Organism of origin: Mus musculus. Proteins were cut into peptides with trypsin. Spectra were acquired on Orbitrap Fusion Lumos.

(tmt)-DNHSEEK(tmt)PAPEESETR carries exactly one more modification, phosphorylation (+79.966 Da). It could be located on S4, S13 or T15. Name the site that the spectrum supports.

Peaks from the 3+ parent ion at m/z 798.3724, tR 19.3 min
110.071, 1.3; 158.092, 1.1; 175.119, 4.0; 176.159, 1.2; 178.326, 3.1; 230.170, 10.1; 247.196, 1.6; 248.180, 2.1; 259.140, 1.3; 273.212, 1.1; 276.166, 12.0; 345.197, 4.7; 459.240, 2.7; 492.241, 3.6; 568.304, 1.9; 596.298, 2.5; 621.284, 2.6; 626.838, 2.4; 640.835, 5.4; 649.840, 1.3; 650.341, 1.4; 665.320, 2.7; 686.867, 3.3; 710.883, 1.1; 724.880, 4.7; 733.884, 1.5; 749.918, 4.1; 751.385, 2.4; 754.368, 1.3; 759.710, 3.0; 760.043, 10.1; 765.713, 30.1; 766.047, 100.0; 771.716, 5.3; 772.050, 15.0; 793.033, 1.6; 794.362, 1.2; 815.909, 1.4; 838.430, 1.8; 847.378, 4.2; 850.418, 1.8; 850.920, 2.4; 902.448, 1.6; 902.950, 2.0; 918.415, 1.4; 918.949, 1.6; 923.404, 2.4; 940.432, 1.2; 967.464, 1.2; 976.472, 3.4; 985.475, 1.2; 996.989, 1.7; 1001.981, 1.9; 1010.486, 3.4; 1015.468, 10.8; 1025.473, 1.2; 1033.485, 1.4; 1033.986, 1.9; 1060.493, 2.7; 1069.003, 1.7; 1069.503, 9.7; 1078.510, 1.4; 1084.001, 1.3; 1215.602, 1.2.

Ion evidence (y4 at 492.241, y10++ at 686.867 and y9 at 1015.468) fits S4, not S13. It is S4, and not T15, that fits y2 at 276.166, y4 at 492.241 and y9 at 1015.468. S4 is the site: (tmt)-DNHS(ph)EEK(tmt)PAPEESETR.

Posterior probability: 0.99
Annotated peaks:
m/z 110.071: immonium H
m/z 158.092: y1-NH3
m/z 175.119: y1
m/z 230.170: tag ion
m/z 259.140: y2-NH3
m/z 276.166: y2
m/z 345.197: b1
m/z 459.240: b2
m/z 492.241: y4
m/z 568.304: a3
m/z 596.298: b3
m/z 621.284: y5
m/z 640.835: b7-H3PO4++
m/z 665.320: b4-H3PO4
m/z 686.867: y10++
m/z 724.880: b9-H3PO4++
m/z 751.385: y11++
m/z 765.713: precursor-H3PO4+++
m/z 794.362: b5-H3PO4
m/z 815.909: y12++
m/z 847.378: y7
m/z 850.418: y13-H3PO4++
m/z 850.920: y13-H3PO4++ M+1
m/z 902.448: b12-H3PO4++
m/z 902.950: b12-H3PO4++ M+1
m/z 918.415: y8
m/z 918.949: y14-H3PO4++
m/z 923.404: b6-H3PO4
m/z 1010.486: b14-H3PO4++
m/z 1015.468: y9